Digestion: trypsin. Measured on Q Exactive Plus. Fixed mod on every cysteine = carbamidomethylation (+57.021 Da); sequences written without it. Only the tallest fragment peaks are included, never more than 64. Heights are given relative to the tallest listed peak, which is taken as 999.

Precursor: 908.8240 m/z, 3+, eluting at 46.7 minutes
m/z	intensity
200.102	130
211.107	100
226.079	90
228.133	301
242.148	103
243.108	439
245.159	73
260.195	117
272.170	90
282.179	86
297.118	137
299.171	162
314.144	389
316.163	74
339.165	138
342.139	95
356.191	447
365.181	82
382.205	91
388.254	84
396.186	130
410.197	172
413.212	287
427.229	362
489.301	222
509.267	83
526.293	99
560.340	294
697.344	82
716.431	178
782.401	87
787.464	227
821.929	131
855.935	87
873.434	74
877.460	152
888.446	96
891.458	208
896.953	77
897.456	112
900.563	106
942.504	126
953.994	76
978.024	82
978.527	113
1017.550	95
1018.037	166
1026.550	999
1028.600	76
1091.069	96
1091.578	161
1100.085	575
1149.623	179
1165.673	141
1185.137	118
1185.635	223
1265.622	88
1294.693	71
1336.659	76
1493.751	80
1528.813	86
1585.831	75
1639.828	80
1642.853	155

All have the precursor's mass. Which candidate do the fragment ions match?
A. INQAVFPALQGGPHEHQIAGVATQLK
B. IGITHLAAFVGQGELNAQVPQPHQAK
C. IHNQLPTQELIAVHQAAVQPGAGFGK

Option A.

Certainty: 99%
Peak assignments:
260.195 y2
388.254 y3
489.301 y4
560.340 y5
716.431 y7
787.464 y8
1028.600 y10
1165.673 y11
1294.693 y12
1528.813 y14
1585.831 y15
1642.853 y16
821.929 y16^2
942.504 y18^2
978.024 y19^2
1026.550 y20^2
1100.085 y21^2
1149.623 y22^2
1185.137 y23^2
228.133 b2
356.191 b3
427.229 b4
526.293 b5
877.460 y17-NH3^2
1017.550 y20-H2O^2
1018.037 y20-NH3^2
1091.069 y21-H2O^2
1091.578 y21-NH3^2
211.107 b2-NH3
339.165 b3-NH3
410.197 b4-NH3
509.267 b5-NH3
200.102 internal-QA
242.148 internal-LQ
243.108 internal-NQ
282.179 internal-PAL
299.171 internal-QAV
314.144 internal-NQA
316.163 internal-FPA
413.212 internal-NQAV
978.527 y19^2+i
1185.635 y23^2+i